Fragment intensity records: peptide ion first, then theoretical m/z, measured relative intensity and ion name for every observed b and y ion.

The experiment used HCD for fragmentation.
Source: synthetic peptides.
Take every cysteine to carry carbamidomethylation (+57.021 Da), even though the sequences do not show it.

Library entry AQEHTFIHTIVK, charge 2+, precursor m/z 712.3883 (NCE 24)
639.3355 : 999 b11++
589.8013 : 509 b10++
612.8404 : 450 y10++
548.3191 : 400 y9++
958.5720 : 400 y8
246.1812 : 380 y2
533.2593 : 380 b9++
857.5244 : 290 y7
1178.5953 : 250 b10
1095.6310 : 240 y9
567.2521 : 220 b5
200.1030 : 210 b2
1224.6736 : 210 y10
466.2045 : 200 b4
597.3719 : 200 y5
460.3130 : 180 y4
827.4046 : 170 b7
964.4636 : 150 b8
147.1128 : 140 y1
710.4559 : 140 y6
676.8697 : 120 y11++
1277.6637 : 120 b11
714.3206 : 110 b6
359.2653 : 100 y3
1065.5112 : 100 b9
329.1456 : 90 b3
482.7354 : 70 b8++

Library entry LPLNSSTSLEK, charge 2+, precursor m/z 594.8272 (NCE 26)
538.2852 : 999 y10++
978.5102 : 190 y9
865.4261 : 180 y8
211.1441 : 140 b2
751.3832 : 80 y7
1075.5630 : 70 y10
147.1128 : 40 y1
324.2282 : 40 b3
664.3512 : 40 y6
276.1554 : 30 y2
438.2711 : 30 b4
1042.5415 : 30 b10
489.7588 : 20 y9++
577.3192 : 20 y5
525.3031 : 10 b5

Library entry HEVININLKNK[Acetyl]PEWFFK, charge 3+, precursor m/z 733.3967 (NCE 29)
1023.5298 : 999 y7
1137.5728 : 579 y8
267.1088 : 559 b2
820.4312 : 500 b7
933.5153 : 470 b8
593.3042 : 400 b5
706.3882 : 400 b6
588.3302 : 390 b10++
147.1128 : 280 y1
966.5407 : 250 y15++
366.1772 : 230 b3
479.2613 : 190 b4
512.2686 : 150 y7++
633.3375 : 90 y9++
1031.0620 : 80 y16++
1265.6677 : 80 y9
803.4431 : 50 y12++

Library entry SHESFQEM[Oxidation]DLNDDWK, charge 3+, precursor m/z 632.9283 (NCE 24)
677.2889 : 999 y5
905.4000 : 759 y7
716.2998 : 629 b6
333.1921 : 470 y2
845.3424 : 470 b7
588.2413 : 430 b5
790.3730 : 390 y6
225.0982 : 300 b2
526.7213 : 270 y8++
563.2460 : 240 y4
554.2060 : 230 b9++
423.1748 : 220 b7++
1052.4353 : 220 y8
147.1128 : 200 y1
1107.4048 : 200 b9
496.6925 : 190 b8++
358.6536 : 170 b6++
441.1729 : 170 b4
1181.4779 : 160 y9
448.2191 : 140 y3
354.1408 : 130 b3
591.2426 : 110 y9++
395.6901 : 50 y6++
610.7480 : 50 b10++
992.3778 : 50 b8
655.2719 : 40 y10++
294.6243 : 30 b5++
782.7964 : 30 b13++
1220.4888 : 30 b10
453.2036 : 20 y7++
667.7695 : 20 b11++
725.2830 : 20 b12++
836.8434 : 20 y13++
728.8061 : 10 y11++
875.8361 : 10 b14++
1564.5857 : 10 b13

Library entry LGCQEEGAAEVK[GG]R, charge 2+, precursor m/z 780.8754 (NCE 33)
844.4636 : 999 y7
973.5061 : 889 y8
1102.5487 : 719 y9
716.4050 : 500 y5
645.3679 : 280 y4
787.4421 : 260 y6
1230.6073 : 240 y10
175.1190 : 230 y1
331.1435 : 230 b3
516.3253 : 190 y3
417.2568 : 170 y2
588.2446 : 100 b5
171.1128 : 70 b2
459.2020 : 50 b4

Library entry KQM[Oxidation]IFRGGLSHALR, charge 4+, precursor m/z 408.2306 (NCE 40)
359.2401 : 999 y3
175.1190 : 849 y1
248.6532 : 400 y4++
288.2030 : 340 y2
496.2990 : 220 y4
557.3174 : 170 y10++
583.3311 : 150 y5
292.1692 : 130 y5++
613.8594 : 120 y11++
810.4581 : 100 y8
405.7327 : 50 y8++
257.1608 : 30 b2
467.7500 : 30 b8++
483.7832 : 30 y9++
195.1152 : 20 y5+++
371.8807 : 20 y10+++
409.5754 : 20 y11+++
517.2803 : 20 b4
696.4152 : 20 y6
753.4366 : 20 y7
448.2398 : 10 b12+++

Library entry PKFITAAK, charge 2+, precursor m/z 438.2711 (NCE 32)
650.3872 : 999 y6
778.4822 : 370 y7
390.2347 : 340 y4
226.1550 : 300 b2
147.1128 : 270 y1
503.3188 : 200 y5
218.1499 : 150 y2
289.1870 : 130 y3
373.2234 : 130 b3
389.7447 : 120 y7++
729.4294 : 50 b7
587.3552 : 10 b5

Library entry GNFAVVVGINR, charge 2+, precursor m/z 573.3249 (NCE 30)
657.4042 : 999 y6
756.4727 : 689 y7
558.3358 : 579 y5
459.2674 : 529 y4
319.1401 : 420 b3
827.5098 : 410 y8
172.0717 : 280 b2
390.1772 : 240 b4
489.2456 : 160 b5
175.1190 : 80 y1
974.5782 : 80 y9
289.1619 : 60 y2
402.2459 : 60 y3
588.3140 : 60 b6
687.3824 : 10 b7

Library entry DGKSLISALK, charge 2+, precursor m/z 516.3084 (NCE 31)
731.4662 : 999 y7
458.7949 : 509 y9++
147.1128 : 450 y1
418.2660 : 240 y4
531.3501 : 230 y5
644.4341 : 210 y6
430.2842 : 190 y8++
772.4199 : 180 b8
260.1969 : 150 y2
388.1827 : 110 b4
301.1506 : 80 b3
614.3508 : 80 b6
885.5040 : 80 b9
701.3828 : 70 b7
331.2340 : 60 y3
501.2667 : 60 b5
859.5612 : 30 y8
173.0557 : 20 b2